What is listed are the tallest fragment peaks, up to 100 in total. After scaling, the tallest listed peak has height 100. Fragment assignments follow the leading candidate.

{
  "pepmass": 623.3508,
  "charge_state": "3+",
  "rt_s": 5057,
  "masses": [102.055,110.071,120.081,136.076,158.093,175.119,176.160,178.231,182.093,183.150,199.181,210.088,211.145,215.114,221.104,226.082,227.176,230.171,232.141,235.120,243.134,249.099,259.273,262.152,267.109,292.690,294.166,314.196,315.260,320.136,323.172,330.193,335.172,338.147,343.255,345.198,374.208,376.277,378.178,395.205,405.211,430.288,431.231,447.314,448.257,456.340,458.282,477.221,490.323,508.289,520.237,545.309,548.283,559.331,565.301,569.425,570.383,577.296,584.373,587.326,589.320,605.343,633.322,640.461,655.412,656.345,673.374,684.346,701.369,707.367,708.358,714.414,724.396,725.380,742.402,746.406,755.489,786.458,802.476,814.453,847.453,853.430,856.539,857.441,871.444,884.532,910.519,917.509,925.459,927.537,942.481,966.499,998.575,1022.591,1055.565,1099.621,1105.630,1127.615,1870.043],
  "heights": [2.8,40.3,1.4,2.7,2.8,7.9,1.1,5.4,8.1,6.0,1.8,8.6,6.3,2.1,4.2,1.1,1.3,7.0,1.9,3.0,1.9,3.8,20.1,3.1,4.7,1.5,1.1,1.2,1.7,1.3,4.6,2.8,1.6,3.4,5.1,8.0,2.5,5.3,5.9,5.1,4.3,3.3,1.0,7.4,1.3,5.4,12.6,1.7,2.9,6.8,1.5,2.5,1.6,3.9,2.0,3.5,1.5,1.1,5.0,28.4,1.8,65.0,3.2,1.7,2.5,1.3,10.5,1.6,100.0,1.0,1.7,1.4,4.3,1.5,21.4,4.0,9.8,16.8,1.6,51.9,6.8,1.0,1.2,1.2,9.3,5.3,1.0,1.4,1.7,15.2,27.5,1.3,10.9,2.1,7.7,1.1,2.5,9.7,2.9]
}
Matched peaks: 102.055: E immonium, 110.071: H immonium, 158.093: y1-NH3, 175.119: y1, 230.171: whole tag, 315.260: a1, 343.255: b1, 405.211: y3, 456.340: b2, 520.237: y4, 569.425: b3, 633.322: y5, 640.461: b4, 746.406: y6, 755.489: b5, 847.453: y7, 856.539: a6, 884.532: b6, 966.499: y8-H2O
Best hit: [TMT6plex]-LIIADEHTLLDTER
Est. probability: 90%
Formula: C79[13C]4H139N20[15N]O27 | Calculated mass: 1867.0254 Da | Bonds covered: 12 of 13 | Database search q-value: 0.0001 | Source protein: Surfactin synthase subunit 3 (srfAC, Q08787) | Measured neutral mass: 1867.031 Da | Residues the ladder does not order: T12-E13

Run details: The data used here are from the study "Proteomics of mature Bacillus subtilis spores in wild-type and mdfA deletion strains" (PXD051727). Sample: Bacillus subtilis PY79. Proteins were digested with trypsin. Spectra from Orbitrap Fusion.